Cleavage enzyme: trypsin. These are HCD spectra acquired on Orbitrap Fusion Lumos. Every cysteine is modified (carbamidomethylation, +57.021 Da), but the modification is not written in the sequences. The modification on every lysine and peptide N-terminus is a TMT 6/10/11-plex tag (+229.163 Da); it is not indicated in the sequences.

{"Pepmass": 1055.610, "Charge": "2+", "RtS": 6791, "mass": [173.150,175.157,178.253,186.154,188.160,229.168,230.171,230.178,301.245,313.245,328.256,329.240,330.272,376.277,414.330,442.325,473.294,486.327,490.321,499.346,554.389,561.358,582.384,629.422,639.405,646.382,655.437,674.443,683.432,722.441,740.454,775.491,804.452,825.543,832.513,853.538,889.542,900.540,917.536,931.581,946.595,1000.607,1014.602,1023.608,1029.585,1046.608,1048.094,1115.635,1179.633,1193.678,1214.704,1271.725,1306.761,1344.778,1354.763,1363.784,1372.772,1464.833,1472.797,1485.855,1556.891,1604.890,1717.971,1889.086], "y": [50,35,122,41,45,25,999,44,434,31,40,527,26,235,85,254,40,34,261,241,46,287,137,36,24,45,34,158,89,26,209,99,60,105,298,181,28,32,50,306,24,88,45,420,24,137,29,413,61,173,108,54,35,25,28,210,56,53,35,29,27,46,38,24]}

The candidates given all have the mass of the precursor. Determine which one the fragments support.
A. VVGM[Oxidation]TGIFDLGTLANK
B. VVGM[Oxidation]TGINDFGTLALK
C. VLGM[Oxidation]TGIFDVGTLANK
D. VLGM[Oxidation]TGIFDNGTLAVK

C, namely VLGM[Oxidation]TGIFDVGTLANK. For the b and y ions, the match counts are 7 for A, 2 for B, 19 for C and 14 for D.

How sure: firm, 99%
Fragment annotation: whole tag (230.171), a1 (301.245), b1 (329.240), y1 (376.277), a2 (414.330), b2 (442.325), y2-NH3 (473.294), y2 (490.321), b3 (499.346), y3 (561.358), b4-CH4SO (582.384), b4 (646.382), y4 (674.443), b5-CH4SO (683.432), b6-CH4SO (740.454), y5 (775.491), b6 (804.452), y6 (832.513), b7-CH4SO (853.538), a7 (889.542), b7 (917.536), y7 (931.581), b8-CH4SO (1000.607), precursor-CH4SO++ (1023.608), y8-NH3 (1029.585), y8 (1046.608), b9-CH4SO (1115.635), b9 (1179.633), y9 (1193.678), b10-CH4SO (1214.704), b11-CH4SO (1271.725), y10 (1306.761), y11 (1363.784), b12-CH4SO (1372.772), y12 (1464.833), b13-CH4SO (1485.855), b14-CH4SO (1556.891), y14-CH4SO (1604.890), y15-CH4SO (1717.971)